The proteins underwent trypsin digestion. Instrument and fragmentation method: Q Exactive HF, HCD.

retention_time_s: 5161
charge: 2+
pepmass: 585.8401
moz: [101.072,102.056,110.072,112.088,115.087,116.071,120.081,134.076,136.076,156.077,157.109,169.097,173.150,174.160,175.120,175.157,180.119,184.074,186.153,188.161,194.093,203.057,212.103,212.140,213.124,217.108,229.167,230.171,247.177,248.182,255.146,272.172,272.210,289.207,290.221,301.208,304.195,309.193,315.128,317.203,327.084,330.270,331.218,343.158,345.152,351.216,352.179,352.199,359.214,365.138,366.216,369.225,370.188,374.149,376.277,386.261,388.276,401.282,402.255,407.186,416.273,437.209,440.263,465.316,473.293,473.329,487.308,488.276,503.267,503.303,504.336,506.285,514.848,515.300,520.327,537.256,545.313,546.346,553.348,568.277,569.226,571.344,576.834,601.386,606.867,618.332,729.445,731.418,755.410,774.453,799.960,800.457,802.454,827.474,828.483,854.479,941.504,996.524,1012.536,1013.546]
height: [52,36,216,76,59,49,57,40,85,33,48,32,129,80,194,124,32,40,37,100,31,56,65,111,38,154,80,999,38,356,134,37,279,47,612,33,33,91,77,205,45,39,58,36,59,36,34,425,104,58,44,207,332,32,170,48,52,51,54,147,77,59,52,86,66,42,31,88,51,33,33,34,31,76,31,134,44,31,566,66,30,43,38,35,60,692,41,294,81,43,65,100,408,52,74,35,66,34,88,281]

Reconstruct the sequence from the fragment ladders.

A neutral mass of 1169.666 Da follows from the precursor at m/z 585.8401 with charge 2+.

y series, reading in from the C-terminus, initial value water plus a proton (19.018):
y1 175.120: +156.102 = R
y2 272.172: +97.052 = P
y3 369.225: +97.053 = P
y4 440.263: +71.038 = A
y5 553.348: +113.085 = L/I
y7 755.410: +202.062 = possibly A + M, or C + V, or D + S (order not shown)
y8 854.479: +99.069 = V
End of the y ladder to MH+: 316.19 = S with the terminal +229.16

Beginning at a proton (1.007), read the b ions from the N-terminus:
b1 317.203: +316.196 = S with the terminal +229.16
b2 416.273: +99.070 = V
b3 503.303: +87.030 = S
b4 618.332: +115.029 = D
b5 731.418: +113.086 = L/I
b6 802.454: +71.036 = A
Beyond the last b ion, up to the whole peptide (MH+, less water): 350.21 = a gap that this step does not resolve

The peptide that matches is (tmt)-SVSDLAPPR, with a calculated mass of 1169.661 Da. The mass differences alone cannot distinguish L from I.

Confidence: very strong, 99%
Labelled peaks: 175.120 y1 +R | 272.172 y2 +P | 369.225 y3 +P | 440.263 y4 +A | 553.348 y5 +L | 755.410 y7 +SD | 854.479 y8 +V | 317.203 b1 +(tmt)-S | 416.273 b2 +V | 503.303 b3 +S | 618.332 b4 +D | 731.418 b5 +L | 802.454 b6 +A | 157.109 y1-H2O | 255.146 y2-NH3 | 351.216 y3-H2O | 352.199 y3-NH3 | 289.207 a1 | 388.276 a2 | 576.834 precursor-H2O++ | 112.088 imm(R-NH3) | 230.171 intact tag